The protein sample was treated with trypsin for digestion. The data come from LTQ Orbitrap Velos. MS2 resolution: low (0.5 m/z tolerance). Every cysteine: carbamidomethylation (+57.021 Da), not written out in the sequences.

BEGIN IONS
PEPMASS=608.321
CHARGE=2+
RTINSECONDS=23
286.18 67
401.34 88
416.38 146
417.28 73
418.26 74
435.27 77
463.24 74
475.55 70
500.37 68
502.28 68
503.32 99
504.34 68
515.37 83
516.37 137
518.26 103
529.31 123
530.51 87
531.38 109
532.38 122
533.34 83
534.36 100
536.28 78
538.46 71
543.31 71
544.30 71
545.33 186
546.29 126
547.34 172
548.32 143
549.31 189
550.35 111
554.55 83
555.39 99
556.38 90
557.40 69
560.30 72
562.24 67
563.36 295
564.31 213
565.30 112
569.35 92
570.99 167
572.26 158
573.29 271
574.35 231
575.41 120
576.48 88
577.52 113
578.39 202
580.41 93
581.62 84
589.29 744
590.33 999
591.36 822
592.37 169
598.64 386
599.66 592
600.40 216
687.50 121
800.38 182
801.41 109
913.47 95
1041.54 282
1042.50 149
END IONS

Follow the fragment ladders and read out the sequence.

The 2+ precursor ion, m/z 608.321, has neutral mass 1214.627 Da.

y series | from C-terminus | start H2O + H+ (19.018):
y ion 416.38: +397.36 = an unread stretch
y ion 545.33: +128.95 = E
y ion 687.50: +142.17 = possibly A + A
Remaining mass between the last y ion and MH+: 528.13 = an unread stretch

In the b series, reading runs from the N-terminus and begins at a proton (1.007):
b ion 529.31: +528.30 = an unread stretch
b ion 600.40: +71.09 = A
b ion 800.38: +199.98 = a gap (could be A + E, or L/I + S, or T + V, in either order)
b ion 913.47: +113.09 = L/I
b ion 1041.54: +128.07 = K/Q
Between the last b ion and the whole peptide (MH+ - H2O): 156.08 = R

Across the two ladders, b 600.40 to the complement of y 545.33: 70.91 = A

Combined: [528.30]AAEL(K/Q)R. These steps give only the mass of each gap. Leu and Ile weigh the same, so both are written L.

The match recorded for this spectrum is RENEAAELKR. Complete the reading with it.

528.30: RENE, 528.229 by calculation
Calculated mass 1214.637 Da; observed 1214.627 Da.

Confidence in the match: 0.99
Fragment assignments: 599.66 = precursor-H2O++; 1041.54 = b9; 600.40 = b5; 545.33 = y4; 800.38 = b7; 1042.50 = b9 isotope; 416.38 = y3; 529.31 = b4; 687.50 = y6; 801.41 = b7 isotope; 913.47 = b8